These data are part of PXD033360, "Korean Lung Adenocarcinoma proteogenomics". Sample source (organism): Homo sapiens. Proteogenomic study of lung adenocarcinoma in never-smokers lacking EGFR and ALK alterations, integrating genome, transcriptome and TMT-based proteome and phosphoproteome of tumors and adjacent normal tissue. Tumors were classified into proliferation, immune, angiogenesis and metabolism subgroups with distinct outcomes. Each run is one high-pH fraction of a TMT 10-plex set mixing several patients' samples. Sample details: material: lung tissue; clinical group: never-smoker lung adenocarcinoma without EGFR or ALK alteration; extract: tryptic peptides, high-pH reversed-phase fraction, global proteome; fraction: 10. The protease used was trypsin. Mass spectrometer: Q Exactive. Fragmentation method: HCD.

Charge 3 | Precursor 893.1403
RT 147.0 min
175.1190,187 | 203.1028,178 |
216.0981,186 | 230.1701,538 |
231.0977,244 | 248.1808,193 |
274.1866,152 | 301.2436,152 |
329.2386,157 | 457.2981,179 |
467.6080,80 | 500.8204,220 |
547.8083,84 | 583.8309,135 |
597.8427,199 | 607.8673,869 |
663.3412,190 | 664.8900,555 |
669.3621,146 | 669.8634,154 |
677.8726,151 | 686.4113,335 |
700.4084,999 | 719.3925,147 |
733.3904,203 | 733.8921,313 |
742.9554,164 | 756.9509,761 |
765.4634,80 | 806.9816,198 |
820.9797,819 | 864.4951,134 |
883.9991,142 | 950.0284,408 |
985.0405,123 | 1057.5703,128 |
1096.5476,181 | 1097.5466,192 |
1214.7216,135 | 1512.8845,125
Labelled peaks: b8^2+ (700.4084), b6^2+ (607.8673), b10^2+ (820.9797), b9^2+ (756.9509), b7^2+ (664.8900), whole tag (230.1701), b13^2+ (950.0284), y2-18 (231.0977), b4^2+ (500.8204), int QS (216.0981), b2 (457.2981), b1 (329.2386), a1 (301.2436), b12-18^2+ (883.9991), b6 (1214.7216), b11^2+ (864.4951), b15^2+ (1057.5703), b9 (1512.8845)
Rank 1: [+229.1629]-VQWK[+229.1629]VDNALQSGNSQESVTE
Conf.: fairly confident, 90%
Other candidates: none found
Elemental formula: C109[13C]8H187N29[15N]2O40
Theoretical neutral mass: 2676.3761 Da
Matched intensity: 64%
Observed mass: 2676.399 Da
Order not fixed by the main ion series: W3-K4, V5-D6, G12-N13, S14-Q15, E16-E20